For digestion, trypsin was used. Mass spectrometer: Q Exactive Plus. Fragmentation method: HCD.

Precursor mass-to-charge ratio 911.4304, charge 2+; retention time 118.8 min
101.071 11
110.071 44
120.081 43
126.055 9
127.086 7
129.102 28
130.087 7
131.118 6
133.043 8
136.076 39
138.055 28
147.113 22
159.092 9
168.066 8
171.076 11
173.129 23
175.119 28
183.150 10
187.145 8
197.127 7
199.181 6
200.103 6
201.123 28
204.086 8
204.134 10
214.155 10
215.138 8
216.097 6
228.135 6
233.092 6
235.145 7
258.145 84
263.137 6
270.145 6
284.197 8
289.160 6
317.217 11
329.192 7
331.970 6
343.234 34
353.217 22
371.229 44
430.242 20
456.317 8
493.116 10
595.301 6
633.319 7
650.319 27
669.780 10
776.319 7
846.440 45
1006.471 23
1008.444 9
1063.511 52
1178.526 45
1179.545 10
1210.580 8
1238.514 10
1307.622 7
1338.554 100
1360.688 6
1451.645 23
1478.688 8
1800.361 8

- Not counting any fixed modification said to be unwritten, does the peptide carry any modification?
  Yes, the following: carbamidomethylation on C6 and carbamidomethylation on C9.

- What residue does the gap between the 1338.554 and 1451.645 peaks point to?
  Gap: 113.091 | Match: leucine or isoleucine (L/I) | Residue mass: 113.084

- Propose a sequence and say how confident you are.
  SLGLIC(+57.02)DGC(+57.02)PVGYTGPR
Certainty: 0.90

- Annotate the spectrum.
  133.043 -> immonium C(cam), 136.076 -> immonium Y, 173.129 -> a2, 175.119 -> y1, 197.127 -> int(PV), 201.123 -> b2, 258.145 -> b3, 284.197 -> int(LGL), 329.192 -> y3, 343.234 -> a4, 353.217 -> b4-H2O, 371.229 -> b4, 430.242 -> y4, 493.116 -> int(C(+57.02)DGC(+57.02)), 650.319 -> y6, 669.780 -> y12++, 846.440 -> y8, 1006.471 -> y9, 1063.511 -> y10, 1178.526 -> y11, 1338.554 -> y12, 1451.645 -> y13

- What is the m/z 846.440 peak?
  The identity of the m/z 846.440 peak is y8: the last 8 residues (PVGYTGPR), charge 1+.

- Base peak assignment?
  m/z 1338.554 is y12: the last 12 residues (CDGCPVGYTGPR), charge 1+.

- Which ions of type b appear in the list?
  b2, b3 and b4.